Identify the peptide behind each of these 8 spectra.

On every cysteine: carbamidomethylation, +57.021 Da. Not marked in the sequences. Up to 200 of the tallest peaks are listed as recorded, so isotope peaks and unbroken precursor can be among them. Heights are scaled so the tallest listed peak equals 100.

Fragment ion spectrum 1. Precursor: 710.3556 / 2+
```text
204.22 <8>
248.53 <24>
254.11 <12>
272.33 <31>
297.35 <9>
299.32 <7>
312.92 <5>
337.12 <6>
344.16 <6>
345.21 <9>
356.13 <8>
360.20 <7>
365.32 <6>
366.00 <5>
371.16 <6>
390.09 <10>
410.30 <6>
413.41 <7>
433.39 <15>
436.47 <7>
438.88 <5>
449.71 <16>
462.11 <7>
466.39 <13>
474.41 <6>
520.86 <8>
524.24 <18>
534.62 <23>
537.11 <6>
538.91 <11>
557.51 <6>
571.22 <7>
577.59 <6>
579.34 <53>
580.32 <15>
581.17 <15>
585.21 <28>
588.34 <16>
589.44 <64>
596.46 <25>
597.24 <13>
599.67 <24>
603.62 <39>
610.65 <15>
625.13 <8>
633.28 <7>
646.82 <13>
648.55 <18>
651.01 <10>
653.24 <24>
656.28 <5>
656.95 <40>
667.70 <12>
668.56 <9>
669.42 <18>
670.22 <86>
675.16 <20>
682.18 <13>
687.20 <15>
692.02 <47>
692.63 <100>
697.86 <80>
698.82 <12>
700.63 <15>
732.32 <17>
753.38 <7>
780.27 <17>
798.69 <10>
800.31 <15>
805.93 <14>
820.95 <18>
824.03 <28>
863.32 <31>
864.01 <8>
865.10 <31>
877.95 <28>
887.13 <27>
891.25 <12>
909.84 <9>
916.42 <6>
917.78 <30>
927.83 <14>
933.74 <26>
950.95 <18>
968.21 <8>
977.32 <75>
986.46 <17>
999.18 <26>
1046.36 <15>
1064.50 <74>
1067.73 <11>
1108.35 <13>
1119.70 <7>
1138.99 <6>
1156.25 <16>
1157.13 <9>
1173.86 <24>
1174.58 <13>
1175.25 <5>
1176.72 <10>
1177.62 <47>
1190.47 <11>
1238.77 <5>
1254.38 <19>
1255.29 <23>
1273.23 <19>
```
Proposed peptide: EILSNMEEEVVK
Posterior probability: 99%
Molecular formula: C60H102N14O23S | Backbone bonds with an ion: 9 of 11
Ions assigned: 345.21 = y3; 356.13 = b3; 474.41 = y4; 557.51 = b5; 589.44 = y10(2+); 603.62 = y5; 732.32 = y6; 800.31 = b7-NH3; 863.32 = y7; 977.32 = y8; 1064.50 = y9; 1174.58 = b10; 1177.62 = y10

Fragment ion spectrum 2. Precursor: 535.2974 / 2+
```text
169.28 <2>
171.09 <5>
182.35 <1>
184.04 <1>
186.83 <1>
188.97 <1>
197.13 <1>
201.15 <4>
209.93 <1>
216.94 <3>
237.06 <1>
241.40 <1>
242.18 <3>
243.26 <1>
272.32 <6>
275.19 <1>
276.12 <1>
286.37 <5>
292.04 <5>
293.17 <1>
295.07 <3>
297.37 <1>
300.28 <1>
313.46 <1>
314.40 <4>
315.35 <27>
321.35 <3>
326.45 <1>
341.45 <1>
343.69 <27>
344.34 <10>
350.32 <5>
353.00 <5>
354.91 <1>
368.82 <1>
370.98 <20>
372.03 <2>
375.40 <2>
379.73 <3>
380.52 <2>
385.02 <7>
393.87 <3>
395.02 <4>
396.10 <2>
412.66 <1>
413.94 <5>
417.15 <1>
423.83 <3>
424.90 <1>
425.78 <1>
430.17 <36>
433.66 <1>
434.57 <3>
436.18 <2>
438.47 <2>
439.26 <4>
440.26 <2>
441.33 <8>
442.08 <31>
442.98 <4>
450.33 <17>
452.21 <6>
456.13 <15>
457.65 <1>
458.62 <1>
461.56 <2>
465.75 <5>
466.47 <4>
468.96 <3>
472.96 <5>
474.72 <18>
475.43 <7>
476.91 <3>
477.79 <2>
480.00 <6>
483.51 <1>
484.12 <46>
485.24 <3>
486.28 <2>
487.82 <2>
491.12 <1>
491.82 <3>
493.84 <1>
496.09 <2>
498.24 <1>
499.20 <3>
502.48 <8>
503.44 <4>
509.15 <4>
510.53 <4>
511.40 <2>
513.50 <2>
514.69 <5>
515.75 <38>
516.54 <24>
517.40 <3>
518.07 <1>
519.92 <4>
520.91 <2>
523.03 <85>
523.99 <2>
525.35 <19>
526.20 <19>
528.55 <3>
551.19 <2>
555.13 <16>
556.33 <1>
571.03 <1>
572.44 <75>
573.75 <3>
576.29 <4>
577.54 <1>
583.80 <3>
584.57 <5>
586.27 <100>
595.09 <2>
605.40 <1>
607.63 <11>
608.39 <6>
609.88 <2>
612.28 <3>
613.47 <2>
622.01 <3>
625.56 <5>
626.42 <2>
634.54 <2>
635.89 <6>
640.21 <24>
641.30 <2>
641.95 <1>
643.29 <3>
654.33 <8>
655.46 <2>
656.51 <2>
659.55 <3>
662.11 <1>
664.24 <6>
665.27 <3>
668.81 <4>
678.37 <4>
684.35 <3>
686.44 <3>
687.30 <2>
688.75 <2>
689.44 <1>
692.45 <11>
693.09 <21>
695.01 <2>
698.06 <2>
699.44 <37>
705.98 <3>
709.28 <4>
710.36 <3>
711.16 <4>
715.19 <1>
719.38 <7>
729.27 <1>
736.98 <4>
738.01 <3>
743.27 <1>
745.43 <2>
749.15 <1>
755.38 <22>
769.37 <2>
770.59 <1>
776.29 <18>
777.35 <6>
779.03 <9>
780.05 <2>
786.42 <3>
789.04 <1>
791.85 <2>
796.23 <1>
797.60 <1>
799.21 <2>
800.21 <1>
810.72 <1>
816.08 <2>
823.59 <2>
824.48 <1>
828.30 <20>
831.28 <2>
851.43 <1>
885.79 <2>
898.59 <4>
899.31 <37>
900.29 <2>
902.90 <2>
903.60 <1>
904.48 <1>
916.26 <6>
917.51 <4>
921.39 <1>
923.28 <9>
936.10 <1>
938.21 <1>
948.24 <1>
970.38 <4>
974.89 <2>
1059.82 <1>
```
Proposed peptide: VAAELGVDPAK
Posterior probability: 99%
Molecular formula: C47H80N12O16 | Backbone bonds with an ion: 8 of 10
Ions assigned: 171.09 = b2; 242.18 = b3; 315.35 = y3; 353.00 = b4-H2O; 370.98 = b4; 372.03 = b4 iso1; 430.17 = y4; 450.33 = y9(2+); 456.13 = a5; 484.12 = b5; 485.24 = b5 iso1; 526.20 = precursor-H2O(2+); 586.27 = y6; 640.21 = b7; 641.30 = b7 iso1; 699.44 = y7; 755.38 = b8; 828.30 = y8; 899.31 = y9; 900.29 = y9 iso1; 923.28 = b10; 970.38 = y10

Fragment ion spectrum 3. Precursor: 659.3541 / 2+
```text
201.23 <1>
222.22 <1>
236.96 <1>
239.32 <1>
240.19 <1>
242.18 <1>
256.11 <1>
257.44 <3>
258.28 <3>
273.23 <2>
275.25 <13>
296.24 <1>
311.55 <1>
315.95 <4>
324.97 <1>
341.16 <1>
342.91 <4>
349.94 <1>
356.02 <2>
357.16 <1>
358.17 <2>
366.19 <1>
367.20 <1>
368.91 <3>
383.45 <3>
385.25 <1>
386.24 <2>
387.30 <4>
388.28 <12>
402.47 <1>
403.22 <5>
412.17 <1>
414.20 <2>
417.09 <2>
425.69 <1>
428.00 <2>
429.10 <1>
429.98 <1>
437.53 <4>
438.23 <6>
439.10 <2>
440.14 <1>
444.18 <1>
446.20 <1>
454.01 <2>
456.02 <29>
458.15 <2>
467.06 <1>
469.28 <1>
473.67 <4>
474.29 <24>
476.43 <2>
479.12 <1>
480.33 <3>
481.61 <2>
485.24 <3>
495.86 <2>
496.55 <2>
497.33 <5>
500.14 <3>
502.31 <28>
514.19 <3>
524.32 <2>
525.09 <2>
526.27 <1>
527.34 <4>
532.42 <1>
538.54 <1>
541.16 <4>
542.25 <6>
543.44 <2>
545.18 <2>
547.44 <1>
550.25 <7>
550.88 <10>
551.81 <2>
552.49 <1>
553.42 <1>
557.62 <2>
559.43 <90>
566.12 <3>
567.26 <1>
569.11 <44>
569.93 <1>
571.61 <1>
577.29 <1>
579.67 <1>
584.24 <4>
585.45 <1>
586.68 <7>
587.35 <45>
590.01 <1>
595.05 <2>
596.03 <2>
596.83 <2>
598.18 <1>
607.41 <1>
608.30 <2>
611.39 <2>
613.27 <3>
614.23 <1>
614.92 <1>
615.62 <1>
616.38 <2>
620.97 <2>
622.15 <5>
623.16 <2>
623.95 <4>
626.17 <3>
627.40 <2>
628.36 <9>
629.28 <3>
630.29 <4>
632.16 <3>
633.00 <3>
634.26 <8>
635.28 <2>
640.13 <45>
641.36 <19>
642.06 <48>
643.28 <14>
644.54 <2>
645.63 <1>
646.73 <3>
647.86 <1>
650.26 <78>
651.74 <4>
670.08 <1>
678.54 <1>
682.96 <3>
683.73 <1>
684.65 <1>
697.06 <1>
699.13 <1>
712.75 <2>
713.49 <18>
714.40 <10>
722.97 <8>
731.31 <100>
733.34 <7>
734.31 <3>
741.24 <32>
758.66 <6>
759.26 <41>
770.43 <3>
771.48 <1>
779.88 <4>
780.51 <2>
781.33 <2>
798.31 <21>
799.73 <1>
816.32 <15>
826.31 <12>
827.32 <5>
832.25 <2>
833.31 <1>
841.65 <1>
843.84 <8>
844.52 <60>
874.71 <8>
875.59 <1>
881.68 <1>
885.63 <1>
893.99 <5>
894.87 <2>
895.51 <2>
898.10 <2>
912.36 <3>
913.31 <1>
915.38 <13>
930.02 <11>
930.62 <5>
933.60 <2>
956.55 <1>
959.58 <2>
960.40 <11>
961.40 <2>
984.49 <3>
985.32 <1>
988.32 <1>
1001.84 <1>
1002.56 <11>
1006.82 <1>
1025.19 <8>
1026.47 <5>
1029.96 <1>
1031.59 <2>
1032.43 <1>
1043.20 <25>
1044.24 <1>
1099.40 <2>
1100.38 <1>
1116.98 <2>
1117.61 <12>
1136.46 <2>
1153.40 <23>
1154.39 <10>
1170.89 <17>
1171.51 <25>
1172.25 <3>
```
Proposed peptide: SLDSALATGNLQK
Posterior probability: 99%
Molecular formula: C55H96N16O21 | Backbone bonds with an ion: 10 of 12
Ions assigned: 275.25 = y2; 388.28 = y3; 403.22 = b4; 456.02 = b5-H2O; 474.29 = b5; 485.24 = y4-NH3; 502.31 = y4; 542.25 = y5-NH3; 543.44 = y5-NH3 iso1; 559.43 = y5 or y11(2+); 587.35 = b6; 650.26 = precursor-H2O(2+); 731.31 = y7; 741.24 = b8-H2O; 759.26 = b8; 798.31 = b9-H2O; 816.32 = b9; 844.52 = y8; 912.36 = b10-H2O; 913.31 = b10-H2O iso1; 915.38 = y9; 984.49 = y10-H2O; 985.32 = y10-H2O iso1; 1002.56 = y10; 1026.47 = b11-NH3; 1117.61 = y11; 1171.51 = b12

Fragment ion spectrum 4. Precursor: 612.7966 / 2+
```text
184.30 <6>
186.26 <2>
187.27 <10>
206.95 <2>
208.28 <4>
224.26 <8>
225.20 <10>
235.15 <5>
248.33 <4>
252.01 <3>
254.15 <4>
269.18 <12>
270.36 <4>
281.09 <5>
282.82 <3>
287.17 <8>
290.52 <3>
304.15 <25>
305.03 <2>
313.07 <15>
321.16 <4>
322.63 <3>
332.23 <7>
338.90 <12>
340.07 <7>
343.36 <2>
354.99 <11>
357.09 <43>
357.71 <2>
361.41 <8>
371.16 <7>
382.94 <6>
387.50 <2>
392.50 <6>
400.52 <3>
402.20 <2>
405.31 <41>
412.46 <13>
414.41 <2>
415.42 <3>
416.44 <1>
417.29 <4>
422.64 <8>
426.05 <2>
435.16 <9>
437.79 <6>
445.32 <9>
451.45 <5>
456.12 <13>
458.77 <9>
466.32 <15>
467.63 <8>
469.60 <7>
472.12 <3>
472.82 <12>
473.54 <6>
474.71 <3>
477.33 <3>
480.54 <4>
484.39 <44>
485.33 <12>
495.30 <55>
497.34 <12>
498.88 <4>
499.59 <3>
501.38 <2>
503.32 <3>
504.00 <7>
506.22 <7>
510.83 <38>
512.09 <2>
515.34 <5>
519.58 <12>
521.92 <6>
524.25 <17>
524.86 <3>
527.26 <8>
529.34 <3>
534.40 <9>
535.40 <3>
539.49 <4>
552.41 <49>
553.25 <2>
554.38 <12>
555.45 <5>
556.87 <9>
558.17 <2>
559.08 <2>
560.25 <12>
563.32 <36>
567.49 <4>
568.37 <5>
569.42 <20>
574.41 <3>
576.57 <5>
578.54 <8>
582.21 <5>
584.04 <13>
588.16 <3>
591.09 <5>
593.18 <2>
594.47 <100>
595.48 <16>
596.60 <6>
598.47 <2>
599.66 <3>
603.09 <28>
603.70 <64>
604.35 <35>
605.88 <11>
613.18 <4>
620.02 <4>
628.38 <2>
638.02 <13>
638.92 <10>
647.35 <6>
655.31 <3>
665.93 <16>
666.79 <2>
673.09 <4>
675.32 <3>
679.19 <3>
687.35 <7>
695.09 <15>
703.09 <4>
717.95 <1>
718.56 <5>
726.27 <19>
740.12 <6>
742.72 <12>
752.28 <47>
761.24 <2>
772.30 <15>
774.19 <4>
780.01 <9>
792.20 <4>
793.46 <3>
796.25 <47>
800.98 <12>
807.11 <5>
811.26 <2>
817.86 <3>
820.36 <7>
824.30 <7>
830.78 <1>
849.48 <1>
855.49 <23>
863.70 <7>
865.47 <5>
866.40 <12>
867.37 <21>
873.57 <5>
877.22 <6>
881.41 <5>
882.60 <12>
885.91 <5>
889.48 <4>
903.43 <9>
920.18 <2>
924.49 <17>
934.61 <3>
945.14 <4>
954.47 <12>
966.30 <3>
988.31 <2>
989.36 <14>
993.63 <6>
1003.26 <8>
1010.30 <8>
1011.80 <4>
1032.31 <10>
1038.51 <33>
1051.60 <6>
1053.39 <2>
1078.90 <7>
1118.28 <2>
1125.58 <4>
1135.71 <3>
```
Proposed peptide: VSNGDSIFTER
Posterior probability: 99%
Molecular formula: C51H81N15O20 | Backbone bonds with an ion: 9 of 10
Ions assigned: 187.27 = b2; 304.15 = y2; 405.31 = y3; 456.12 = b5-NH3; 552.41 = y4; 553.25 = y4 iso1; 560.25 = b6; 563.32 = y10(2+); 603.70 = precursor-H2O(2+); 647.35 = y5-H2O; 655.31 = b7-H2O; 752.28 = y6; 820.36 = b8; 867.37 = y7; 903.43 = b9-H2O; 924.49 = y8; 1038.51 = y9; 1125.58 = y10

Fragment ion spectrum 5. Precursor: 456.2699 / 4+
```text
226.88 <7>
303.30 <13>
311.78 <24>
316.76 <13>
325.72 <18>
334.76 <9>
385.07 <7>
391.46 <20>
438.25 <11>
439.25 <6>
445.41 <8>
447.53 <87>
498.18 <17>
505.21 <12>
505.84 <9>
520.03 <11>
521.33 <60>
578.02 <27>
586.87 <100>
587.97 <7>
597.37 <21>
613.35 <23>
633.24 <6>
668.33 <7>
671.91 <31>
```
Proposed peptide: KHLTGIYDLIAVLTHK
Posterior probability: 99%
Molecular formula: C85H140N22O22 | Backbone bonds with an ion: 9 of 15
Ions assigned: 325.72 = b6(2+); 334.76 = y6(2+); 385.07 = y3; 391.46 = y7(2+) or y10(3+); 447.53 = y8(2+); 498.18 = y4; 505.21 = y9(2+); 521.33 = b9(2+); 578.02 = b10(2+) or y10-H2O(2+); 586.87 = y10(2+); 597.37 = y5; 613.35 = b11(2+); 633.24 = b6-NH3; 668.33 = y6; 671.91 = y12(2+)

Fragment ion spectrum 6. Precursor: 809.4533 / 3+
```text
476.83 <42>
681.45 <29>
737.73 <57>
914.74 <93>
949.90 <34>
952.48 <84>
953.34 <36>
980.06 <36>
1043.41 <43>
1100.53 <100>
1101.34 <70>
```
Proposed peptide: ILDWADIVNAHIIPGPGIVDGLK
Posterior probability: 90%
Molecular formula: C113H180N28O31 | Backbone bonds with an ion: 6 of 22
Ions assigned: 476.83 = y10(2+); 681.45 = b12(2+); 737.73 = b13(2+); 914.74 = y18(2+); 949.90 = y19(2+); 952.48 = y10; 953.34 = y10 iso1; 1043.41 = y20(2+); 1100.53 = y21(2+)

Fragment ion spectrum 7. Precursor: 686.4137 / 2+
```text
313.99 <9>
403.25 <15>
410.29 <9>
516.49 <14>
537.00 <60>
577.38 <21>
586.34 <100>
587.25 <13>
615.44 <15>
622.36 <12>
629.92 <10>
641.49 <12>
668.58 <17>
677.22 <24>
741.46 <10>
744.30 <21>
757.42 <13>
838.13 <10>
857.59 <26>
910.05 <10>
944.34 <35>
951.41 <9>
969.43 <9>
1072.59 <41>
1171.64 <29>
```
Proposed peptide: SIVGASLEVIQKK
Posterior probability: 99%
Molecular formula: C61H110N16O19 | Backbone bonds with an ion: 8 of 12
Ions assigned: 403.25 = y3; 410.29 = b5-H2O; 516.49 = y4; 537.00 = y10(2+); 577.38 = y11-H2O(2+); 586.34 = y11(2+); 615.44 = y5; 677.22 = precursor-H2O(2+); 744.30 = y6; 757.42 = b8; 857.59 = y7; 944.34 = y8; 951.41 = b10-H2O; 969.43 = b10; 1072.59 = y10; 1171.64 = y11

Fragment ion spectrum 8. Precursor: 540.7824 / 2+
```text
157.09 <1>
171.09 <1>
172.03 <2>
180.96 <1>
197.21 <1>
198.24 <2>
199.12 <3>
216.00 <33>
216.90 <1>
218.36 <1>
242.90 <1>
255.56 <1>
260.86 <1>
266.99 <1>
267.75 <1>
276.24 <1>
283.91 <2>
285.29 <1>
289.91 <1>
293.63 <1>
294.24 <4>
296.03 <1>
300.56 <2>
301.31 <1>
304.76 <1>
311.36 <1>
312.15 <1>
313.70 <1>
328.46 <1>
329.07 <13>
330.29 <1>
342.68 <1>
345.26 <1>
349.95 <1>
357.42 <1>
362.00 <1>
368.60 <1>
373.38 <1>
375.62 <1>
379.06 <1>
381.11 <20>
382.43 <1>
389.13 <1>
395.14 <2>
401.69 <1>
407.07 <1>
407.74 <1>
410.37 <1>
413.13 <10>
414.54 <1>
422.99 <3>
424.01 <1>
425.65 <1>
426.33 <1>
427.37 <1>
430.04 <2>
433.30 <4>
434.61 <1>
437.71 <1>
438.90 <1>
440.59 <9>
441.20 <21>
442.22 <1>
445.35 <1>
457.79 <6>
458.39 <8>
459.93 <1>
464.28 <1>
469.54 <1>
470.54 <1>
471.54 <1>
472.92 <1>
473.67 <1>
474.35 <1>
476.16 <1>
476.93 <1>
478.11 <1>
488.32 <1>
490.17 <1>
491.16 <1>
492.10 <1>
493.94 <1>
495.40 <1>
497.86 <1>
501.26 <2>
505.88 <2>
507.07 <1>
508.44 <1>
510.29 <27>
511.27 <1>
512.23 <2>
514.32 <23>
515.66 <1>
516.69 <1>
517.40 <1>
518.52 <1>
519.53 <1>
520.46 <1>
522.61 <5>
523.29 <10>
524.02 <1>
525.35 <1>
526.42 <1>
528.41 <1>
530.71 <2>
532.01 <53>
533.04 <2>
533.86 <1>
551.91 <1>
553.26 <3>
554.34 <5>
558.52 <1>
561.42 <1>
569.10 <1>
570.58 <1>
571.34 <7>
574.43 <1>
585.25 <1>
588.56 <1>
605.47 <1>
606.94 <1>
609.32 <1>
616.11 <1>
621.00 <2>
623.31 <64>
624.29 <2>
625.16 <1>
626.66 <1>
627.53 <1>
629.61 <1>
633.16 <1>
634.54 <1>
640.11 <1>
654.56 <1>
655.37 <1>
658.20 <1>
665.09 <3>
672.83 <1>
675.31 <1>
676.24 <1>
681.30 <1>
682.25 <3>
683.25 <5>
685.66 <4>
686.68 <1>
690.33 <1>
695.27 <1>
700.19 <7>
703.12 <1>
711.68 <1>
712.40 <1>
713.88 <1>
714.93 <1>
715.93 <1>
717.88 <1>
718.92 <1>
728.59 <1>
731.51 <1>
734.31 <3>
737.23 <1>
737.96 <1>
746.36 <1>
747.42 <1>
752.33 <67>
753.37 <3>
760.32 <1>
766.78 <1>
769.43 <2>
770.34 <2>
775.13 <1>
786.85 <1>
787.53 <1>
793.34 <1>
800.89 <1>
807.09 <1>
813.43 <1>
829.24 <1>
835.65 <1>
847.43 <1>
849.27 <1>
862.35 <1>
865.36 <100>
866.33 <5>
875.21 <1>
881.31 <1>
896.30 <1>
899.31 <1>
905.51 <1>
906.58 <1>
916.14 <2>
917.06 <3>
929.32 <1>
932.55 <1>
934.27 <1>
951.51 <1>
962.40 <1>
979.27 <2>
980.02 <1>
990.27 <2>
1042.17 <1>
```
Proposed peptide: TNLELESFK
Posterior probability: 99%
Molecular formula: C48H77N11O17 | Backbone bonds with an ion: 6 of 8
Ions assigned: 199.12 = b2-NH3; 216.00 = b2; 294.24 = y2; 329.07 = b3; 381.11 = y3; 433.30 = y7(2+); 441.20 = b4-NH3; 442.22 = b4-NH3 iso1; 510.29 = y4; 511.27 = y4 iso1; 532.01 = precursor-H2O(2+); 553.26 = b5-H2O; 554.34 = b5-NH3; 571.34 = b5; 623.31 = y5; 624.29 = y5 iso1; 682.25 = b6-H2O; 683.25 = b6-NH3; 700.19 = b6; 734.31 = y6-H2O; 752.33 = y6; 753.37 = y6 iso1; 769.43 = b7-H2O; 865.36 = y7; 866.33 = y7 iso1

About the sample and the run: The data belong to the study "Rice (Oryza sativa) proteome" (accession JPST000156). In terms of species, the sample is from Oryza sativa. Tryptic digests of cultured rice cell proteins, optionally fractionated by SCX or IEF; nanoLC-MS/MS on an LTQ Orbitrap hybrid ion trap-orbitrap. The proteins were cleaved with trypsin. Acquisition instrument: LTQ Orbitrap. Fragment masses are of low resolution, good to about 0.5 m/z.